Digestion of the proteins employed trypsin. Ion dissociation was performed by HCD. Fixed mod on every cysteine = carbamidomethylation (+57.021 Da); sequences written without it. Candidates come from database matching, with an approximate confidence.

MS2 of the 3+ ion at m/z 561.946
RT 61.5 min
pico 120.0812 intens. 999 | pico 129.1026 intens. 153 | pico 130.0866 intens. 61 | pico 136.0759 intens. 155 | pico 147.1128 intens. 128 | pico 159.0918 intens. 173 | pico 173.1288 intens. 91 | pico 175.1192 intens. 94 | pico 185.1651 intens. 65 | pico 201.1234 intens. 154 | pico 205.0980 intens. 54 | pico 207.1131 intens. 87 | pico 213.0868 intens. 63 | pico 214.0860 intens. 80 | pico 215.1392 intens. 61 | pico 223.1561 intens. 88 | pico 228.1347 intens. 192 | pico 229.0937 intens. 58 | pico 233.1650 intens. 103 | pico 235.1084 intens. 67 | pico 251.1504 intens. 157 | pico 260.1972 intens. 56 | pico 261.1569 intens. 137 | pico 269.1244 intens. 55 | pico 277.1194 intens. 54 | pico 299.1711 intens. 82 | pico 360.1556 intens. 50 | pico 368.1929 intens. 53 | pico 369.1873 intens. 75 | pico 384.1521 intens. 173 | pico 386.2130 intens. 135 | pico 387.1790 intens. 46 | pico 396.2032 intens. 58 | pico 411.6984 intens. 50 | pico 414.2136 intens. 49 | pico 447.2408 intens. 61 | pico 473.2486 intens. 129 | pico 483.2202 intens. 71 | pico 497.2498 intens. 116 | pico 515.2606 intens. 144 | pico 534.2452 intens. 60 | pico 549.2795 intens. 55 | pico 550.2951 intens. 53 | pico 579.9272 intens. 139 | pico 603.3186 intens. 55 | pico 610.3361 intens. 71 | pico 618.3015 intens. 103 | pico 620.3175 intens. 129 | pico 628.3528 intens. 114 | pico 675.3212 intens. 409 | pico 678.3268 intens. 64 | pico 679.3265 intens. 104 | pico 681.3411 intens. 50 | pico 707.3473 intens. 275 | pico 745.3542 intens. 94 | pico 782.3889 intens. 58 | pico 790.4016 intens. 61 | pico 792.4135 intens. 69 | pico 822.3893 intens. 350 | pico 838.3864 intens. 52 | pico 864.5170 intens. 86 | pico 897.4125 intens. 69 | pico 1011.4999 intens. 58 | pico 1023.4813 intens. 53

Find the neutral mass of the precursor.
Applying (m/z − 1.00728) × 3 yields 1682.816 Da.

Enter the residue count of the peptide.
Its length is 15 residues.

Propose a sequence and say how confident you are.
VQASFETVFGGNWNK, 0.99

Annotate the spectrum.
ion	m/z
immonium F	120.08
y6	675.32
y7	822.39
b2	228.13
immonium W	159.09
internal-TV	201.12
y1-H2O	129.10
b5-H2O	515.26
y2	261.16
y1	147.11
y5	618.30
b7-H2O	745.35
internal-TV-CO	173.13
internal-SF-CO	207.11
b3	299.17
internal-SF	235.11
y1-NH3	130.09
internal-GGN	229.09
internal-FE	277.12
internal-FG	205.10
b4-H2O	368.19
y7++	411.70

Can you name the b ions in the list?
b2 and b3.